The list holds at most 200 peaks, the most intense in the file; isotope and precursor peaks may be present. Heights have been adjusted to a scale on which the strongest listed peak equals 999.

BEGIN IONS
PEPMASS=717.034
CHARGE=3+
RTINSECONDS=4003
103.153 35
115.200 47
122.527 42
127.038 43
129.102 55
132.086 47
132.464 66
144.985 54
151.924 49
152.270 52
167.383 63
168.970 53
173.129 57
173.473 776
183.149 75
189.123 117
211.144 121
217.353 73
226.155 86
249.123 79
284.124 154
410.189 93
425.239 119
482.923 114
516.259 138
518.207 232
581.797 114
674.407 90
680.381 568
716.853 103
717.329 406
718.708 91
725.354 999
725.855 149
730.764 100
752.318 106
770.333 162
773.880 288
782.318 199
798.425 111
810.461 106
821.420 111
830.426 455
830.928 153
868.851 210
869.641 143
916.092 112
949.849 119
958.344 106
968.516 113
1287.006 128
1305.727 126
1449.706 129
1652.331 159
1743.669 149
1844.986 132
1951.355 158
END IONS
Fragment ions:
- 189.123: y2 +LG
- 680.381: b6
- 581.797: b10++
- 1449.706: b13 +ATD
- 725.354: b13++
- 773.880: b14++ +P
- 830.426: b15++ +L
- 821.420: b15-H2O++
- 425.239: int. DPLV
- 725.855: b13++ isotope
- 830.928: b15++ isotope
Best match: M(ox)PKPPLPQEQATDPLVDSLG (confidence 0.90)
Elemental formula: C94H153N23O32S
Matched intensity: 36%
Cleavages seen: 6 of 19
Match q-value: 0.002
Protein: Interleukin-4 receptor subunit alpha (IL4R, P24394)
Residues whose order the peaks leave open: M1-L6, P7-Q10, A11-D13, V16-S18, L19-G20

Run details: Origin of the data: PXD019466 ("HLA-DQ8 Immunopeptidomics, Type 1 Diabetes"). Sample origin: Homo sapiens. Experimental condition: material: B lymphoblastoid cells (EBV-transformed), HLA-DQ8 immunopurified peptides; extract: anti-HLA-DQ immunoaffinity, acid elution. The spectra come from peptides that were not subjected to protease digestion. Tandem mass spectra were obtained on Orbitrap Fusion.